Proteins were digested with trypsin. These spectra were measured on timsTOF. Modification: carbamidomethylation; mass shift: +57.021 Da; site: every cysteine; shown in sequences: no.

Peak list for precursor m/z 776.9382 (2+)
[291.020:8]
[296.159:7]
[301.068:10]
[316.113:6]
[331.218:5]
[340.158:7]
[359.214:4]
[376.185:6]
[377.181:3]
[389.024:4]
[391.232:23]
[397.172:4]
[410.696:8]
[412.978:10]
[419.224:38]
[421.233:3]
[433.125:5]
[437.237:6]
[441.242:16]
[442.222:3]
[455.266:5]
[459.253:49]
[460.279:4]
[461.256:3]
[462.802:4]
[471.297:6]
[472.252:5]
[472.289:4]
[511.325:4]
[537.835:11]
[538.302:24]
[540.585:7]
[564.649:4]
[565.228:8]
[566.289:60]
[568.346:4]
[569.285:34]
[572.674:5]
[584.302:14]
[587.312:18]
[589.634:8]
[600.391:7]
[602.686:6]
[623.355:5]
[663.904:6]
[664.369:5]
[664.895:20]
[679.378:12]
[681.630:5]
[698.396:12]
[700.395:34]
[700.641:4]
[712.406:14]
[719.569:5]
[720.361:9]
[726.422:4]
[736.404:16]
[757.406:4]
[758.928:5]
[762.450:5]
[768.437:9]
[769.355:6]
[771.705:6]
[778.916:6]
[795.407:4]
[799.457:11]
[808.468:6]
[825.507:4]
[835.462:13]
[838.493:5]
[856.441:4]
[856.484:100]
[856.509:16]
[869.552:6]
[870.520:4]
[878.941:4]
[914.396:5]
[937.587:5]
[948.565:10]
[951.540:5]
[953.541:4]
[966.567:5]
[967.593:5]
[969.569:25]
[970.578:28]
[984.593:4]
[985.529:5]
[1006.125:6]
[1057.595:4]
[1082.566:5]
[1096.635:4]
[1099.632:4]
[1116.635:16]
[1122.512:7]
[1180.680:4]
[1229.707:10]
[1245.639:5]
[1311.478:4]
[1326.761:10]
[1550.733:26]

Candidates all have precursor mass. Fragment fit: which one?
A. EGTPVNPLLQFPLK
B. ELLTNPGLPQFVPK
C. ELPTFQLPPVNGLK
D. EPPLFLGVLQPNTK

D, sequence EPPLFLGVLQPNTK. b and y ions matched to peaks: 1 for A, 2 for B, 2 for C and 13 for D.

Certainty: very high, 99%
Annotated peaks: 296.159 -> a3, 340.158 -> QPN internal, 391.232 -> y7-H2O²⁺, 419.224 -> b4-H2O, 437.237 -> b4, 441.242 -> y4-H2O, 442.222 -> y4-NH3, 455.266 -> PPLF internal, 459.253 -> y4, 471.297 -> PLFL internal, 566.289 -> b5-H2O, 568.346 -> PPLFL internal, 584.302 -> b5, 587.312 -> y5, 679.378 -> b6-H2O, 700.395 -> y6, 712.406 -> y13²⁺, 736.404 -> b7-H2O, 768.437 -> precursor-NH3²⁺, 799.457 -> y7, 835.462 -> b8-H2O, 856.484 -> y8, 948.565 -> b9-H2O, 951.540 -> y9-H2O, 966.567 -> b9, 969.569 -> y9, 970.578 -> y9+i, 1116.635 -> y10, 1229.707 -> y11, 1326.761 -> y12